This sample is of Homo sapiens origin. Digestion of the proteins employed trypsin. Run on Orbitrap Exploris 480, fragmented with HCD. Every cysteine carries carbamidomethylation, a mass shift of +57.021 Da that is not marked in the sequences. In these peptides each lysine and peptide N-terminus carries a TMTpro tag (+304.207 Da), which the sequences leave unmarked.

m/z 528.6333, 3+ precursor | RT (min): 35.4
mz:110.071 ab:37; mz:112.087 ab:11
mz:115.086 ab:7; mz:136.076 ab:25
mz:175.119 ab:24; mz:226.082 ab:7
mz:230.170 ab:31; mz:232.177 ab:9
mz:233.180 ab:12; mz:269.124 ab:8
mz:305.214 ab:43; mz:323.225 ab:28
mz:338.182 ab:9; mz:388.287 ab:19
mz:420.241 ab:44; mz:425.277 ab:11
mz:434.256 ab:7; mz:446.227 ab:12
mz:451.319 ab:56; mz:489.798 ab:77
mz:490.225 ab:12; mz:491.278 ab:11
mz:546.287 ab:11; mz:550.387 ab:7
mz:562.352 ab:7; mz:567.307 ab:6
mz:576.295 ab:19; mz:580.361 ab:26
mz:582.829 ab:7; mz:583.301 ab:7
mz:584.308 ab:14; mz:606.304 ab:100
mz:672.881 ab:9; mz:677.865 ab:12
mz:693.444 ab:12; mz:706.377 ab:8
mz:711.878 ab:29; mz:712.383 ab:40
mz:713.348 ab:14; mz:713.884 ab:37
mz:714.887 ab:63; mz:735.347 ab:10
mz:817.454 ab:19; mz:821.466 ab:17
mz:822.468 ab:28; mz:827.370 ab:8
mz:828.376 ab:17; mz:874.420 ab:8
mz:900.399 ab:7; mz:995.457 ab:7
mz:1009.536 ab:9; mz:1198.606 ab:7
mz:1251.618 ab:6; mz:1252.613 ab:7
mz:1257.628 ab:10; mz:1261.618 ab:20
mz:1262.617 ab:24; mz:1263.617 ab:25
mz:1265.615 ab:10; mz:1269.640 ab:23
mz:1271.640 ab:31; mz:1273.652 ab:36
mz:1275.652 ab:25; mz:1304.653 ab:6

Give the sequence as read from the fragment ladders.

The precursor has m/z 528.6333 and charge 3+, which gives a neutral mass of 1582.878 Da.

Beginning at water plus a proton (19.018), read the y ions from the C-terminus:
y1 451.319: +432.301 = K(+304.21)
y2 580.361: +129.042 = E
y3 693.444: +113.083 = L/I
From: last y ion; to: whole peptide (MH+); difference: 890.44 = residues left unassigned

For the b series, read from the N-terminus and start from a proton (1.007):
b1 420.241: +419.234 = D with the terminal +304.21
b2 491.278: +71.037 = A
b3 606.304: +115.026 = D
b4 735.347: +129.043 = E

From b 735.347, y 693.444 and the neutral mass: 156.10 = R

The sequence assigned to this spectrum is DADERIEK, and its computed mass is 1582.881 Da. Caveat: nothing in these steps tells L from I.

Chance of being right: 99%
Identified fragments:
606.30 b3
489.80 y5^2
451.32 y1
420.24 b1
305.21 whole tag
580.36 y2
693.44 y3
446.23 b5^2
112.09 imm(R-17)
425.28 y4^2
491.28 b2
735.35 b4
874.42 b5-17
582.83 y7^2
562.35 y2-18